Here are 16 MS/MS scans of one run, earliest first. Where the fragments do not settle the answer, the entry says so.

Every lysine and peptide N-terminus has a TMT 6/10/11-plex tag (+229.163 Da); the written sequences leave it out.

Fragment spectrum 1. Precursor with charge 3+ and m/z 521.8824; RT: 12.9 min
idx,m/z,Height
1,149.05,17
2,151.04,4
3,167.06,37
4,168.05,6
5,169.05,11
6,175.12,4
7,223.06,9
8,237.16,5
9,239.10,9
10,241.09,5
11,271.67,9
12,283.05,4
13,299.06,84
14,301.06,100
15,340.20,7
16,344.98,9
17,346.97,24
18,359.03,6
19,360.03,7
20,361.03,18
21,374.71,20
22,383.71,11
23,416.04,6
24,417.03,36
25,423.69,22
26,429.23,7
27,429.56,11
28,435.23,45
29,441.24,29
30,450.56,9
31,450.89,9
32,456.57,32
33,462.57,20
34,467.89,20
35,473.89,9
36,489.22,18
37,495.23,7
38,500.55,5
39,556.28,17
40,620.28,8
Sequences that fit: {"SRS[+79.9663]HS[+79.9663]PM[+15.9949]SNR": 0.65, "S[+79.9663]RSHS[+79.9663]PM[+15.9949]SNR": 0.20}
Fragment assignments for the first candidate: [(175.12, "y1"), (620.28, "y5"), (237.16, "b2 2+"), (556.28, "y5-CH4SO"), (271.67, "b3-H3PO4 2+"), (340.20, "b4-H3PO4 2+"), (423.69, "b5-H3PO4 2+"), (489.22, "parent-H3PO4 3+"), (500.55, "parent-CH4SO 3+")]

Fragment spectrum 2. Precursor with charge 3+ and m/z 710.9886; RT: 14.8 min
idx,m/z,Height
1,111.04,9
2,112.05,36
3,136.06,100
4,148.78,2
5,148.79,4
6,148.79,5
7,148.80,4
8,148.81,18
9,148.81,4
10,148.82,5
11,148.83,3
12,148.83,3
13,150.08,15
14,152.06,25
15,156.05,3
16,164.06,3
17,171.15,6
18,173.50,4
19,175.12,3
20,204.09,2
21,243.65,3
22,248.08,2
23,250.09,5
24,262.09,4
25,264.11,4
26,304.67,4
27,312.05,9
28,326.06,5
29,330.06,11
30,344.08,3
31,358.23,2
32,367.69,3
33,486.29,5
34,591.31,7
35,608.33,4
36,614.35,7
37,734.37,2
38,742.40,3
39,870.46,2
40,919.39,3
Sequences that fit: {"QQQQQQGEDGS[+79.9663]PQAHR": 0.90}
Mods: phosphorylation on S11
Monoisotopic mass: 2129.9443 Da
Precursor error: -0.1 ppm
Matched intensity: 10%
Bond coverage: 7 of 15
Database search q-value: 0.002
Residues the ladder does not order: Q6-S11, P12-H15
Fragment assignments: [(175.12, "y1"), (608.33, "y5"), (304.67, "y5 2+"), (358.23, "b1"), (486.29, "b2"), (614.35, "b3"), (742.40, "b4"), (870.46, "b5"), (734.37, "y7-H3PO4"), (367.69, "y7-H3PO4 2+")]

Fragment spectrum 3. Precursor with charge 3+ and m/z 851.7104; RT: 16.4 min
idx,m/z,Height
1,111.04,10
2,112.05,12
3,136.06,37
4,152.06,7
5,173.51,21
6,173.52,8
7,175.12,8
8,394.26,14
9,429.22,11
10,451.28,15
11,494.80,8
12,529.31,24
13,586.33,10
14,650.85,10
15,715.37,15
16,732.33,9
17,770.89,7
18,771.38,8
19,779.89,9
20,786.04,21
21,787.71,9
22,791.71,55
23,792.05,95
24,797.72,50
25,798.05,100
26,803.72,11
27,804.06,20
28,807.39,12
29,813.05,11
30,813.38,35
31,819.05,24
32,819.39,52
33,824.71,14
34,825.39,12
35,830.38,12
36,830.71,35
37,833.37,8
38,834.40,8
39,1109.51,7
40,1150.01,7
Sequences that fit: {"KAENSS[+79.9663]NEEETSSEGNM[+15.9949]R": 0.90, "KAENS[+79.9663]SNEEETSSEGNM[+15.9949]R": 0.10}
Mods: phosphorylation on S6 and oxidation on M17
Monoisotopic mass: 2552.1104 Da
Precursor error: -0.4 ppm
Matched intensity: 31%
Bond coverage: 4 of 17
Residues the ladder does not order: K1-E3, S6-M17
Fragment assignments for the first candidate: [(175.12, "y1"), (394.26, "b3 2+"), (451.28, "b4 2+"), (494.80, "b5 2+"), (429.22, "y4-CH4SO"), (732.33, "y7-CH4SO"), (833.37, "y8-CH4SO"), (529.31, "b6-H3PO4 2+"), (586.33, "b7-H3PO4 2+"), (650.85, "b8-H3PO4 2+"), (715.37, "b9-H3PO4 2+"), (779.89, "b10-H3PO4 2+"), (819.05, "parent-H3PO4 3+"), (830.38, "parent-CH4SO 3+"), (819.39, "parent-H3PO4 3+ isotope"), (830.71, "parent-CH4SO 3+ isotope")]

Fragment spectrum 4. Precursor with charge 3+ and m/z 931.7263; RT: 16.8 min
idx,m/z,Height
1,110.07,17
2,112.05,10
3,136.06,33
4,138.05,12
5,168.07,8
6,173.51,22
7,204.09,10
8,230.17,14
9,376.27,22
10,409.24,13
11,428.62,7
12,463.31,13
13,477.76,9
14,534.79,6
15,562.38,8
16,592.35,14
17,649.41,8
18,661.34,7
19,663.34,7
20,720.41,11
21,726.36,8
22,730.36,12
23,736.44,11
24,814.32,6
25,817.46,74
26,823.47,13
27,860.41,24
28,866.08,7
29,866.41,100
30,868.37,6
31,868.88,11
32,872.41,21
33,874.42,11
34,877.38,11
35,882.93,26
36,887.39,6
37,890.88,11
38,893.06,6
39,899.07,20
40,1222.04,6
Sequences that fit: {"SSQES[+79.9663]GEETGS[+79.9663]QENHPQESK": 0.75, "SSQESGEET[+79.9663]GS[+79.9663]QENHPQESK": 0.15}
Fragment assignments for the first candidate: [(376.27, "y1"), (463.31, "y2"), (592.35, "y3"), (720.41, "y4"), (817.46, "y5"), (409.24, "y5 2+"), (477.76, "y6 2+"), (534.79, "y7 2+"), (663.34, "y9 2+"), (661.34, "b4"), (726.36, "y11-H3PO4 2+"), (730.36, "b5-H3PO4"), (899.07, "parent-H3PO4 3+"), (110.07, "imm H"), (230.17, "whole tag")]

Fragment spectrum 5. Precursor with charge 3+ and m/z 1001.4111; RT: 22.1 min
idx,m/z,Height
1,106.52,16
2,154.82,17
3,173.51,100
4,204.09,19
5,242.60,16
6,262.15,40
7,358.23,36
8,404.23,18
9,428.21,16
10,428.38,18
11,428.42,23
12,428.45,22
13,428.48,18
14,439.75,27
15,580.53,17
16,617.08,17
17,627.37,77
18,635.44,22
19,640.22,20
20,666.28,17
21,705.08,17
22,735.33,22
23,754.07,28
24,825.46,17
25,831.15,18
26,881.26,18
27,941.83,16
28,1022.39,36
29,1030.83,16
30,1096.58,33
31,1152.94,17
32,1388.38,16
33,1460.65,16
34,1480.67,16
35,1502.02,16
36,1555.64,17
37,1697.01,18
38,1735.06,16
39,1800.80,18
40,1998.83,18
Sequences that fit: {"QPATPTAAES[+79.9663]SEGEGEEGDDGGETESR": 0.40, "QPATPTAAESS[+79.9663]EGEGEEGDDGGETESR": 0.40, "anything else": 0.20}
Fragment assignments for the first candidate: [(262.15, "y2"), (735.33, "y7"), (1022.39, "y10"), (358.23, "b1"), (627.37, "b4"), (825.46, "b6"), (1096.58, "b9")]

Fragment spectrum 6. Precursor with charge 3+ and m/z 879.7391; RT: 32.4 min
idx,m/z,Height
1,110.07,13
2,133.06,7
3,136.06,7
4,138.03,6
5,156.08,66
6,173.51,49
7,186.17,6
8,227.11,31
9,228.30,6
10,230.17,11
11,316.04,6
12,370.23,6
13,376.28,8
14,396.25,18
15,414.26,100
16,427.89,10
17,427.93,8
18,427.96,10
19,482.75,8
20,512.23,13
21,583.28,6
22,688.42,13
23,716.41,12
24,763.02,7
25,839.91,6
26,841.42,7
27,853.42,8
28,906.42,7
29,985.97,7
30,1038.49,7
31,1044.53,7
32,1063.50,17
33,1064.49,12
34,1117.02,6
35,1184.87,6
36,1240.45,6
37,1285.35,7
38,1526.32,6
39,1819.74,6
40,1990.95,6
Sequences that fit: {"TT[+79.9663]PPPGRPPAPSSEEEDGEAVAH": 0.50, "T[+79.9663]TPPPGRPPAPSSEEEDGEAVAH": 0.10, "anything else": 0.40}
Fragment assignments for the first candidate: [(156.08, "y1"), (227.11, "y2"), (583.28, "y6"), (1063.50, "y21 2+"), (512.23, "b2"), (841.42, "b14 2+"), (414.26, "b2-H3PO4"), (110.07, "imm H"), (230.17, "whole tag")]

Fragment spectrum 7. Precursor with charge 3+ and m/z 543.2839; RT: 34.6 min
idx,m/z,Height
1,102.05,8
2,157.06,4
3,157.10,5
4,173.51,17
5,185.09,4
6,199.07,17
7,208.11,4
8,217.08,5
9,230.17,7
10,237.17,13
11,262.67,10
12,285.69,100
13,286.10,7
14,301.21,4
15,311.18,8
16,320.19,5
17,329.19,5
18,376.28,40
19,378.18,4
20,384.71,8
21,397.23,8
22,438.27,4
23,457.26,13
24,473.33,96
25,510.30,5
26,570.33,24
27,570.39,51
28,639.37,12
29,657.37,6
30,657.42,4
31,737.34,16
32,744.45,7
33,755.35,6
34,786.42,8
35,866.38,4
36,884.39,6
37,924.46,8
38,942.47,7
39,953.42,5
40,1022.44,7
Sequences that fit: {"ASS[+79.9663]LSESSPPK": 0.55, "AS[+79.9663]SLSESSPPK": 0.45}
Fragment assignments for the first candidate: [(376.28, "y1"), (473.33, "y2"), (237.17, "y2 2+"), (570.39, "y3"), (285.69, "y3 2+"), (657.42, "y4"), (744.45, "y5"), (301.21, "b1"), (755.35, "b5"), (884.39, "b6"), (457.26, "b3-H3PO4"), (657.37, "b5-H3PO4"), (737.34, "b5-H2O"), (786.42, "b6-H3PO4"), (866.38, "b6-H2O"), (953.42, "b7-H2O"), (157.10, "internal SP-CO"), (185.09, "internal SP"), (199.07, "internal SE-H2O"), (217.08, "internal SE"), (102.05, "imm E"), (230.17, "whole tag")]

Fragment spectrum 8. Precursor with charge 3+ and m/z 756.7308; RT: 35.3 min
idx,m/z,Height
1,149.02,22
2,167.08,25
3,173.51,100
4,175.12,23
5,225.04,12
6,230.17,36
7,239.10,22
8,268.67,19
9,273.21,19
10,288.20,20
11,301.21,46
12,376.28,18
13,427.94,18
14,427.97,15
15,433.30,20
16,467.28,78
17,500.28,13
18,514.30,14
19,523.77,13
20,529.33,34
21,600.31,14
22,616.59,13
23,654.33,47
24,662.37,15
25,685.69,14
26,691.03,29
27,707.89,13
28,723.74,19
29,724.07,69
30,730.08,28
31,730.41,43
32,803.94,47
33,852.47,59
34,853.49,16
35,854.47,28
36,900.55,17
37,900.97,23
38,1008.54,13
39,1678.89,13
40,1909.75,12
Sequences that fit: {"APS[+79.9663]PPPPGSEAAPSPSKR": 0.90}
Mods: phosphorylation on S3
Monoisotopic mass: 2267.1717 Da
Precursor error: -0.5 ppm
Matched intensity: 36%
Bond coverage: 5 of 17
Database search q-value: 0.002
Residues the ladder does not order: P2-S3, P5-A12, P13-K17
Fragment assignments: [(175.12, "y1"), (900.55, "y6"), (803.94, "y14 2+"), (852.47, "y15 2+"), (301.21, "b1"), (467.28, "b3-H3PO4"), (273.21, "a1"), (724.07, "parent-H3PO4 3+"), (230.17, "whole tag")]

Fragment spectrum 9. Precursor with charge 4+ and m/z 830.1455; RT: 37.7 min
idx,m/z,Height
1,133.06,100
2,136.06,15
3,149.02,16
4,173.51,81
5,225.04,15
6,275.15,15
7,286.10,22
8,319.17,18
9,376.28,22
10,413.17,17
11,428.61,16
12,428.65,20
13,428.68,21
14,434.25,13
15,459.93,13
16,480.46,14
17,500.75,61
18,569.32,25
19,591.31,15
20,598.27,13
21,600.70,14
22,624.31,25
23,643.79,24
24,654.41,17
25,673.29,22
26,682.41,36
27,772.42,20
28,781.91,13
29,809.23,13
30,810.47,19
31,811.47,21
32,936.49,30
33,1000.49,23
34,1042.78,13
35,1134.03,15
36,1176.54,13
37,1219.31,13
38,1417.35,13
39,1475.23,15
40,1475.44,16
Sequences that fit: {"GPQGLQGQQGGAGPT[+79.9663]GPPGEPGDPGPMGPIGSR": 0.45, "GPQGLQGQQGGAGPTGPPGEPGDPGPMGPIGS[+79.9663]R": 0.15, "anything else": 0.40}
Fragment assignments for the first candidate: [(319.17, "y3"), (569.32, "b4"), (682.41, "b5"), (810.47, "b6")]

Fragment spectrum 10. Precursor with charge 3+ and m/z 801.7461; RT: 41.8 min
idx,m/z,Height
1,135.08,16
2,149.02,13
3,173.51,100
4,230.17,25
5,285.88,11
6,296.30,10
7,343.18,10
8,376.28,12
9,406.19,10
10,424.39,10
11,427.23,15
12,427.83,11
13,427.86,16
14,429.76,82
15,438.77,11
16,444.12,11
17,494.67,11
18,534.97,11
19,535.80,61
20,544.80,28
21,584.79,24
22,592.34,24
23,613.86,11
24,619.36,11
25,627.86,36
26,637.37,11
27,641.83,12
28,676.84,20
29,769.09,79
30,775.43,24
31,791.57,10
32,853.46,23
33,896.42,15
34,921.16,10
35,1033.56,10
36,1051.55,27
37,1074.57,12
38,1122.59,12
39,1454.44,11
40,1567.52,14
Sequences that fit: {"SDKS[+79.9663]PDLAPTPAPQSTPR": 0.75, "S[+79.9663]DKSPDLAPTPAPQSTPR": 0.15}
Fragment assignments for the first candidate: [(343.18, "y6 2+"), (853.46, "y8"), (427.23, "y8 2+"), (1051.55, "y10"), (1122.59, "y11"), (584.79, "b6 2+"), (676.84, "b8 2+"), (429.76, "b4-H3PO4 2+"), (535.80, "b6-H3PO4 2+"), (592.34, "b7-H3PO4 2+"), (627.86, "b8-H3PO4 2+"), (775.43, "b11-H3PO4 2+"), (769.09, "parent-H3PO4 3+"), (230.17, "whole tag")]

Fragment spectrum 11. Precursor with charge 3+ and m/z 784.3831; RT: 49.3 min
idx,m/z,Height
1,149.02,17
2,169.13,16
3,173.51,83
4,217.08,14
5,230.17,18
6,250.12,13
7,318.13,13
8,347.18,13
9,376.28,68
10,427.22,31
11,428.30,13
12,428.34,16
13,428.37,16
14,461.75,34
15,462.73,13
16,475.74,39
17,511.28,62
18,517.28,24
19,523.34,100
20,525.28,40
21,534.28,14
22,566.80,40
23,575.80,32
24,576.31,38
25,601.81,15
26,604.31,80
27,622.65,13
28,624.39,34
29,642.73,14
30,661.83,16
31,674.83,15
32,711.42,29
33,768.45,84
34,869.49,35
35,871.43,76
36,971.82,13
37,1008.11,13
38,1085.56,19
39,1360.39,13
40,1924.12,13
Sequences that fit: {"SAESPTS[+79.9663]PVTSETGSTFK": 0.80, "SAESPT[+79.9663]SPVTSETGSTFK": 0.20}
Fragment assignments for the first candidate: [(376.28, "y1"), (523.34, "y2"), (624.39, "y3"), (711.42, "y4"), (768.45, "y5"), (869.49, "y6"), (1085.56, "y8"), (517.28, "b3"), (604.31, "b4"), (534.28, "y8-H2O 2+"), (871.43, "b7-H3PO4"), (217.08, "internal ES"), (318.13, "internal TSE"), (230.17, "whole tag")]

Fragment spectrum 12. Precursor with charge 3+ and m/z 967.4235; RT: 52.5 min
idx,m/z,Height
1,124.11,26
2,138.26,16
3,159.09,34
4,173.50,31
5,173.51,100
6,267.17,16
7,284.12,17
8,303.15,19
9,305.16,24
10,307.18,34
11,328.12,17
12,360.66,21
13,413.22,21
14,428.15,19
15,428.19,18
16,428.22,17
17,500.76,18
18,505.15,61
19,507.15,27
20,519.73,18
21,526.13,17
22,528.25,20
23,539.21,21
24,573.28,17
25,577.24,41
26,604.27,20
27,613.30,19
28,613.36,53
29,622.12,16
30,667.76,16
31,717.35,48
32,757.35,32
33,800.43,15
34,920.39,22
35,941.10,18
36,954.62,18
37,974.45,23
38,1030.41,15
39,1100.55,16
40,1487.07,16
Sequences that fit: {"RSAS[+79.9663]PDDDLGSSNWEAADLGNEER": 0.80, "RS[+79.9663]ASPDDDLGSSNWEAADLGNEER": 0.05}
Fragment assignments for the first candidate: [(604.27, "y5"), (717.35, "y6"), (974.45, "y9"), (519.73, "b7 2+"), (577.24, "b8 2+"), (613.36, "b4-H3PO4"), (307.18, "b4-H3PO4 2+"), (413.22, "b6-H3PO4 2+"), (528.25, "b8-H3PO4 2+"), (613.30, "b10-H3PO4 2+"), (757.35, "b13-H3PO4 2+"), (328.12, "internal PDD"), (159.09, "imm W")]

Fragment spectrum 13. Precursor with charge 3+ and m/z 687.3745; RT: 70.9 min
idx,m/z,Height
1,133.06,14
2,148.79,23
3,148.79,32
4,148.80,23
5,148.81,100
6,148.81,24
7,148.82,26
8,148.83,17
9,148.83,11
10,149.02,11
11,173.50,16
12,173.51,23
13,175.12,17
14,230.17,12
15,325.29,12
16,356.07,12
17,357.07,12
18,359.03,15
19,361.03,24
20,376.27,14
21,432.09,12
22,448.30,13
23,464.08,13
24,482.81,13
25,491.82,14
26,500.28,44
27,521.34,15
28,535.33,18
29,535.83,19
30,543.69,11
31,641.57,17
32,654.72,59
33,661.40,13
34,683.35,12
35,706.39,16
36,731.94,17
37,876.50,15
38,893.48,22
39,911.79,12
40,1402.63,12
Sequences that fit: {"RIPSIVSSPLNS[+79.9663]PLDR": 0.90}
Mods: phosphorylation on S12
Monoisotopic mass: 2059.1030 Da
Precursor error: -0.6 ppm
Matched intensity: 32%
Bond coverage: 5 of 15
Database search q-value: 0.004
Residues the ladder does not order: R1-V6, P9-S12, P13-D15
Fragment assignments: [(175.12, "y1"), (500.28, "y4"), (448.30, "b6 2+"), (491.82, "b7 2+"), (535.33, "b8 2+"), (683.35, "y6-H3PO4"), (893.48, "y8-H3PO4"), (482.81, "b7-H2O 2+"), (731.94, "b12-H3PO4 2+"), (654.72, "parent-H3PO4 3+"), (230.17, "whole tag"), (535.83, "b8 2+ isotope")]

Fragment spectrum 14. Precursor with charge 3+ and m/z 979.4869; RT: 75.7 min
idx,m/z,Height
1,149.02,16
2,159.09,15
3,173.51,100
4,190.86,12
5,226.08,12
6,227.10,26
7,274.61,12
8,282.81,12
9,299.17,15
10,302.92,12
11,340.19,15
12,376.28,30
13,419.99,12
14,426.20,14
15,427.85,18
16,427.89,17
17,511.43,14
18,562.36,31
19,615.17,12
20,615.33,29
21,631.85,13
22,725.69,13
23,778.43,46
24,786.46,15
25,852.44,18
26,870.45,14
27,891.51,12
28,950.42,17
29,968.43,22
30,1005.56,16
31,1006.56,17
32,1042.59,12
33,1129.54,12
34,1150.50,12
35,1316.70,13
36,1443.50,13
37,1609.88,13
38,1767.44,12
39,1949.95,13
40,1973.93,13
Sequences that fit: {"QSST[+79.9663]PSAPELGQQPDVNISEWK": 0.55, "QSS[+79.9663]TPSAPELGQQPDVNISEWK": 0.15, "QS[+79.9663]STPSAPELGQQPDVNISEWK": 0.15, "anything else": 0.15}
Fragment assignments for the first candidate: [(376.28, "y1"), (562.36, "y2"), (778.43, "y4"), (891.51, "y5"), (1005.56, "y6"), (1316.70, "y9"), (968.43, "b7"), (615.33, "b4-H3PO4"), (870.45, "b7-H3PO4"), (950.42, "b7-H2O"), (299.17, "internal LGQ"), (340.19, "internal PEL"), (426.20, "internal PDVN"), (159.09, "imm W"), (1006.56, "y6 isotope")]

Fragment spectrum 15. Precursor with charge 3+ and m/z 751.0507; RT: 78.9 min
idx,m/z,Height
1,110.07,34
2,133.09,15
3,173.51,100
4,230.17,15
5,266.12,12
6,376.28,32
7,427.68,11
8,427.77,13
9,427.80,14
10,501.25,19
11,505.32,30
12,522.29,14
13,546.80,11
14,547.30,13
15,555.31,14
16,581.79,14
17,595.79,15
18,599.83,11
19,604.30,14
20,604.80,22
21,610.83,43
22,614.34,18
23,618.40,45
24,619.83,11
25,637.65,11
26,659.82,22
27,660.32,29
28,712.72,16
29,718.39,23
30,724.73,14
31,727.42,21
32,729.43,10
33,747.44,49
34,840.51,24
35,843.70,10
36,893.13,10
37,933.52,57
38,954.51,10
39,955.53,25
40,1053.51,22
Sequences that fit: {"S[+79.9663]DSLILDHQWELEK": 0.60, "SDS[+79.9663]LILDHQWELEK": 0.35}
Fragment assignments for the first candidate: [(376.28, "y1"), (505.32, "y2"), (618.40, "y3"), (747.44, "y4"), (933.52, "y5"), (599.83, "y7 2+"), (1053.51, "b7"), (595.79, "b8 2+"), (659.82, "b9 2+"), (729.43, "y4-H2O"), (522.29, "y6-H2O 2+"), (501.25, "b3-H3PO4"), (614.34, "b4-H3PO4"), (727.42, "b5-H3PO4"), (840.51, "b6-H3PO4"), (955.53, "b7-H3PO4"), (546.80, "b8-H3PO4 2+"), (610.83, "b9-H3PO4 2+"), (718.39, "parent-H3PO4 3+"), (266.12, "internal HQ"), (110.07, "imm H"), (230.17, "whole tag"), (547.30, "b8-H3PO4 2+ isotope"), (660.32, "b9 2+ isotope")]

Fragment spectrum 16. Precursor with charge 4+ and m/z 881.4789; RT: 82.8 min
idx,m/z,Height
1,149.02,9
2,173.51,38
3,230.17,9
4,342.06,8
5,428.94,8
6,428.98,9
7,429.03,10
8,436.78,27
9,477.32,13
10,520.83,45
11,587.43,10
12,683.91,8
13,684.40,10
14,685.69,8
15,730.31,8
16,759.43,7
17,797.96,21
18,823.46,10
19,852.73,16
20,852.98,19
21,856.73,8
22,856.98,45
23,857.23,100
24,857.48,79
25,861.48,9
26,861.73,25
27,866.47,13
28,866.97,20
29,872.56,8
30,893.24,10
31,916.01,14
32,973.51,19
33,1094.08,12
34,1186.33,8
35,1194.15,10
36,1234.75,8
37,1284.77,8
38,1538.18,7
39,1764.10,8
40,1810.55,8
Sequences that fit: {"KLGDVS[+79.9663]PTQIDVSQFGSFKEDTK": 0.90}
Mods: phosphorylation on S6
Monoisotopic mass: 3521.8830 Da
Precursor error: +1.0 ppm
Matched intensity: 64%
Bond coverage: 7 of 22
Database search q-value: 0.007
Residues the ladder does not order: L2-D4, V5-T8, Q9-I10, S13-D21, T22-K23
Fragment assignments: [(477.32, "y2"), (866.47, "y11 2+"), (916.01, "y12 2+"), (973.51, "y13 2+"), (1094.08, "y15 2+"), (587.43, "b1"), (872.56, "b4"), (436.78, "b4 2+"), (520.83, "b6-H3PO4 2+"), (683.91, "b9-H3PO4 2+"), (797.96, "b11-H3PO4 2+"), (856.98, "parent-H3PO4 4+"), (230.17, "whole tag"), (684.40, "b9-H3PO4 2+ isotope"), (857.23, "parent-H3PO4 4+ isotope"), (857.48, "parent-H3PO4 4+ 2nd isotope"), (866.97, "y11 2+ isotope")]

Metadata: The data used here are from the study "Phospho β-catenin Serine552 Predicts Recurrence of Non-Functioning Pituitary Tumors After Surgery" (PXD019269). Sample: Homo sapiens. Sample conditions: material: pituitary tumour tissue; clinical group: non-functioning pituitary tumour; extract: TiO2 phosphopeptide enrichment; tmt channels: non-invasive/non-recurrent (126), invasive (127, 129), recurrent (130); fraction: bRPLC fraction 12. The protein sample was treated with trypsin for digestion. Fragmentation: HCD; instrument: LTQ Orbitrap.